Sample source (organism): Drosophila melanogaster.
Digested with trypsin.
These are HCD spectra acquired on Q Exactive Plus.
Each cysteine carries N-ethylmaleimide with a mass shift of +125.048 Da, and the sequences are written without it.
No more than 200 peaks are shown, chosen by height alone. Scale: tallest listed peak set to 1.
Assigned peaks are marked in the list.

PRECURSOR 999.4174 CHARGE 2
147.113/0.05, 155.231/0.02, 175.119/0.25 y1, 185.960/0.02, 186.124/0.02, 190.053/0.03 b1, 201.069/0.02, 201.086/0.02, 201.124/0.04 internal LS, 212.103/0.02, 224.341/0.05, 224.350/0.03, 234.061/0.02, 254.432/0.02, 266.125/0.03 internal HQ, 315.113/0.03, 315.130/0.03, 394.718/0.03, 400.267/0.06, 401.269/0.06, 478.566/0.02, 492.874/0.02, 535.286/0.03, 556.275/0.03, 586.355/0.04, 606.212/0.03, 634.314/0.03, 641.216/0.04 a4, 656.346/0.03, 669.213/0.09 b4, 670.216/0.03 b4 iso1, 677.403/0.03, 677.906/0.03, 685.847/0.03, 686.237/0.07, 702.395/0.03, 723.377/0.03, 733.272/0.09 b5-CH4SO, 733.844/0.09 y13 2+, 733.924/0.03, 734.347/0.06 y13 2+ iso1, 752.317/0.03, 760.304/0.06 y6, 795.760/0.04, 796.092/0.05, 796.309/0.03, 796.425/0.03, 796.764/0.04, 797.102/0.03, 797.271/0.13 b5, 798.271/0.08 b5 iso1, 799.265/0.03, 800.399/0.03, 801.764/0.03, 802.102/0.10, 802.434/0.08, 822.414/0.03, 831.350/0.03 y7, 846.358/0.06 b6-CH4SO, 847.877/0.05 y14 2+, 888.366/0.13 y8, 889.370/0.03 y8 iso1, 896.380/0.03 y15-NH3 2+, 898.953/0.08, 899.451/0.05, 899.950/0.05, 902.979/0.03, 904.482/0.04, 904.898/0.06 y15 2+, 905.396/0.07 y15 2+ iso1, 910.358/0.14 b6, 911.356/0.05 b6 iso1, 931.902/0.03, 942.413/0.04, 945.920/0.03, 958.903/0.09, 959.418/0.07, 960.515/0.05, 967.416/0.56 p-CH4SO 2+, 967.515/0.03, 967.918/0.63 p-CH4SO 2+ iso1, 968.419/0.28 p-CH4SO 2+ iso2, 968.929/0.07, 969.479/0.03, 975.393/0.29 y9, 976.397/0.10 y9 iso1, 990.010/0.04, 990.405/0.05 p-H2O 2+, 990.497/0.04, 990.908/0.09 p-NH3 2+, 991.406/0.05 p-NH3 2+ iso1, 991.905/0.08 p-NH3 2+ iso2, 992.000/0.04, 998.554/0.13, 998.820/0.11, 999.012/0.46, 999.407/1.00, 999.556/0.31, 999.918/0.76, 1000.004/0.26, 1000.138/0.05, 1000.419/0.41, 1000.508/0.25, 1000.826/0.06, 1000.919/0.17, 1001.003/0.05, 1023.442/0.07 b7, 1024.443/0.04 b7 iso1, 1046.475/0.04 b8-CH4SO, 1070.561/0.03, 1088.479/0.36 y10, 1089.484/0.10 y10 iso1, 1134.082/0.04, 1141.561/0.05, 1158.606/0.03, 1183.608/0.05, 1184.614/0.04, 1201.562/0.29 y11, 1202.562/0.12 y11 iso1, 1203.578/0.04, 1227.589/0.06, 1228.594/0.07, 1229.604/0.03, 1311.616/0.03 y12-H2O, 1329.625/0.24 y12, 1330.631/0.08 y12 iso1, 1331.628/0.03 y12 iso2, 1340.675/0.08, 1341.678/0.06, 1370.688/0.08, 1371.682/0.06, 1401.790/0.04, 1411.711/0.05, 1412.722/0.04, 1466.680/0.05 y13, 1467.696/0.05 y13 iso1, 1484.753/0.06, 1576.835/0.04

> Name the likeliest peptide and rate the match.
(+42.01)-M(+15.99)NCHQILSGACNAGDR
Certainty: 0.99
Other contenders: none

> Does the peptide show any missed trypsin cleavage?
No missed cleavages.

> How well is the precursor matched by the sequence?
The error is +0.6 ppm relative to the theoretical m/z of 999.4168.

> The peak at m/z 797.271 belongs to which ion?
At m/z 797.271: b5, corresponding to the first 5 residues (MNCHQ), charge 1+.